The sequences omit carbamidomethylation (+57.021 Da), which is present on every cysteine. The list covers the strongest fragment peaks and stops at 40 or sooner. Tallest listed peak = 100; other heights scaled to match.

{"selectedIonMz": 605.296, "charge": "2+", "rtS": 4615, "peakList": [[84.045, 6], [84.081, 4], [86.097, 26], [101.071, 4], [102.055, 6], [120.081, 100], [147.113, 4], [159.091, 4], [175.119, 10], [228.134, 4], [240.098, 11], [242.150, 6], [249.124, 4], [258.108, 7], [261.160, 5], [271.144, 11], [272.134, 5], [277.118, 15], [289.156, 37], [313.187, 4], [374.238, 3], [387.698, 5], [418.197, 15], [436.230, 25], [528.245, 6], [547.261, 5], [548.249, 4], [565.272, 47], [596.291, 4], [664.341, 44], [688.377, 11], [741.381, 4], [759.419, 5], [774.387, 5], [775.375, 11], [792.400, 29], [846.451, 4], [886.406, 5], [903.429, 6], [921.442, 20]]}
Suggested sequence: (+27.99)-LFEQVEFNR, 90%
Modifications: formylation on the N-terminus; Formula: C55H80N14O17; Intensity explained: 90%; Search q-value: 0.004; Source protein: Putative immunoreactive 43 kDa antigen PG32 (PBR_2501, D8DZE1); Taxon: Segatella baroniae; Measured neutral mass: 1208.577 Da; Stretches of unproven order: L1-F2
Fragment ions: 84.045 [E-H2O immonium]; 86.097 [L/I immonium]; 101.071 [Q immonium]; 102.055 [E immonium]; 120.081 [F immonium]; 175.119 [y1]; 228.134 [QV internal]; 240.098 [EQ-H2O internal]; 249.124 [FE-CO internal]; 258.108 [EQ internal]; 261.160 [a2]; 271.144 [b2-H2O]; 272.134 [y2-NH3]; 277.118 [FE internal]; 289.156 [b2]; 387.698 [y6-H2O++]; 418.197 [b3]; 436.230 [y3]; 528.245 [b4-H2O]; 547.261 [y4-H2O]; 548.249 [y4-NH3]; 565.272 [y4]; 596.291 [precursor-H2O++]; 664.341 [y5]; 774.387 [y6-H2O]; 775.375 [y6-NH3]; 792.400 [y6]; 903.429 [b7-H2O]; 921.442 [b7]

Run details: The sample originates from Segatella baroniae B14. Conditions of this sample: strain: B14; material: cells; medium: M2-B. The proteins were cleaved with trypsin. Instrument = Q Exactive HF; fragmentation = HCD.